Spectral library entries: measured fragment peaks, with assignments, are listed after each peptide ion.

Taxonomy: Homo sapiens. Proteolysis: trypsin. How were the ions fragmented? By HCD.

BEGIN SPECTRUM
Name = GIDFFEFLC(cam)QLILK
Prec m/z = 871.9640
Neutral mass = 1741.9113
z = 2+
m/z (Th)  Height  Ion
120.081  1000  imm F
129.103  259  y1-H2O+
130.086  213  y1-NH3+
136.076  185
143.118  655  a2+
147.113  411  y1+
159.092  42
171.113  398  b2+
175.119  53
183.148  98
197.129  42
199.180  51  internal LI-CO
201.123  106  internal ID-CO
227.176  54  internal LI
228.135  37
229.117  44  internal ID
235.107  280  internal DF-CO
242.151  36  internal QL
245.164  106
249.124  39  internal FE-CO
255.097  36
260.197  227  y2+
263.103  247  internal DF
267.148  127  internal FF-CO
273.108  45
273.160  49
277.119  163  internal FE
286.140  762  b3+
289.097  118  internal C(cam)Q
295.145  117  internal FF
302.956  172
334.138  46
357.165  39
372.191  40
373.281  188  y3+
388.187  152
402.182  191  internal LC(cam)Q
405.214  123  a4+
410.171  121  internal DFF
424.187  132  internal FFE
433.211  63  b4+
467.191  101
486.364  113  y4+
515.266  118  internal LC(cam)QL
527.232  35
535.258  35
546.267  34
549.247  37  internal FLC(cam)Q
614.424  56  y5+
628.346  47
662.324  51
663.324  51
774.452  247  y6+
775.439  61
791.377  63
856.380  46  b7+
887.536  219  y7+
991.524  37
1034.604  306  y8+
1163.651  367  y9+
1200.525  35
1209.703  43
1210.722  61
1310.722  189  y10+
END SPECTRUM
Reliability: 99%

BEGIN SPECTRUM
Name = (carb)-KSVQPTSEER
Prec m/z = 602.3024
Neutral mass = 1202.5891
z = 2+
m/z (Th)  Height  Ion
84.045  45  imm E-H2O
84.081  242  imm K-NH3
86.097  71
101.071  89  imm Q
110.071  49
117.102  29
127.087  267
129.102  155
130.086  29
136.076  66
144.113  114  a1+
147.113  55
157.133  24
159.113  38  internal SV-CO
175.119  111  y1+
185.165  22
187.108  32  internal SV
210.025  27
211.108  21
213.160  43
214.118  83
224.101  35
228.134  168  internal VQ
231.145  29  a2+
241.129  37  b2-H2O+
242.113  91  b2-NH3+
259.139  99  b2+
276.155  35
295.177  29
304.161  85  y2+
315.166  36  internal SVQ
323.171  213
340.197  50  b3-H2O+
341.180  87  b3-NH3+
358.208  153  b3+
359.670  42  y6++
365.157  24
375.234  61
389.238  47
414.694  103  y7-H2O++
415.190  38  y3-H2O+
433.204  23  y3+
469.239  46  b4-NH3+
486.267  39  b4+
510.719  24
520.235  41  y4+
572.287  28
572.784  33
580.797  80
592.252  30
593.781  21  p-NH3++
594.284  32
621.277  41  y5+
700.326  46  y6-H2O+
701.316  25  y6-NH3+
718.335  1000  y6+
729.303  47
827.435  45
828.388  26  y7-H2O+
829.369  81  y7-NH3+
846.395  164  y7+
910.389  44
945.462  128  y8+
1032.488  73  y9+
END SPECTRUM
Reliability: 99%